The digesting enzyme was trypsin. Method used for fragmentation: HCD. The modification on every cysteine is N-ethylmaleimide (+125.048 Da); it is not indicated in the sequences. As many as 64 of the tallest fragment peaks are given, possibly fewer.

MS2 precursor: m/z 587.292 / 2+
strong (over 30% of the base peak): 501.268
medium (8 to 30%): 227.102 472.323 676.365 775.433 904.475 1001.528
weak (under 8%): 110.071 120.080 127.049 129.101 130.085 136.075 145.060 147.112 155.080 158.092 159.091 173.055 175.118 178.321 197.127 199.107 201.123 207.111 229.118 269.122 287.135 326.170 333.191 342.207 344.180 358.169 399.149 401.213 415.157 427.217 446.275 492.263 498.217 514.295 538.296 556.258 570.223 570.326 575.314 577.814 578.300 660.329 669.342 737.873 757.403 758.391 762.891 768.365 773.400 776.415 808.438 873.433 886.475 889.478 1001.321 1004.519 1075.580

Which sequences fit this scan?
1. GDPEVTELWK (0.99)

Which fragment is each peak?
129.101 y1-18
130.085 y1-17
145.060 a2
147.112 y1
159.091 imm. W
173.055 b2
199.107 int(PE-28)
201.123 int(VT)
227.102 int(PE)
229.118 int(EV)
326.170 int(PEV)
333.191 y2
344.180 int(TEL)
399.149 b4
427.217 int(PEVT)
446.275 y3
492.263 y8-18(2+)
498.217 b5
501.268 y8(2+)
556.258 int(PEVTE)
575.314 y4
669.342 int(PEVTEL)
676.365 y5
775.433 y6
904.475 y7
1001.528 y8

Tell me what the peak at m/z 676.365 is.
The peak at m/z 676.365 belongs to y5, i.e. the last 5 residues (TELWK), charge 1+.